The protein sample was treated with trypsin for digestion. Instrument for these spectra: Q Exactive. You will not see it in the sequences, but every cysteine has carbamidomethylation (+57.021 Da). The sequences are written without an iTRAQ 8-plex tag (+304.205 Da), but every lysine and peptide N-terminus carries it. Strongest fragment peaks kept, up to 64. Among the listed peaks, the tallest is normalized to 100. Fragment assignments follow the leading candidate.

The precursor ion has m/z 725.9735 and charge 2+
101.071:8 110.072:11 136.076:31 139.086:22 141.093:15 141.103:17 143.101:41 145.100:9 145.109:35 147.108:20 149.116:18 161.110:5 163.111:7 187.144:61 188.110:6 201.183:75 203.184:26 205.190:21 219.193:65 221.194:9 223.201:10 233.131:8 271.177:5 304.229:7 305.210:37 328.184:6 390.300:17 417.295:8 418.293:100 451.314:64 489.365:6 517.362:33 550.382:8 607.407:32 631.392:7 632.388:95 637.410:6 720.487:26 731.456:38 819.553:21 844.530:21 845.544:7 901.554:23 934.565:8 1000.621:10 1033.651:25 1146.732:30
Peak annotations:
- y_1 +K, 451.314
- y_2 +V, 550.382
- y_3 +G, 607.407
- y_4 +L, 720.487
- y_5 +V, 819.553
- y_7 +VD, 1033.651
- b_1 +I, 418.293
- b_2 +V, 517.362
- b_3 +D, 632.388
- b_4 +V, 731.456
- b_5 +L, 844.530
- b_6 +G, 901.554
- b_7 +V, 1000.621
- a_1, 390.300
- a_2, 489.365
- int. DVL, 328.184
- cleaved tag, 305.210
Suggested sequence: IVDVLGVK
Certainty: 99%
Monoisotopic mass: 1449.9380 Da; Explained intensity: 48%; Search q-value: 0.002; Protein: cAMP-dependent protein kinase type II-alpha regulatory subunit (A0A5B8IE44); Taxon: Ctenopharyngodon idella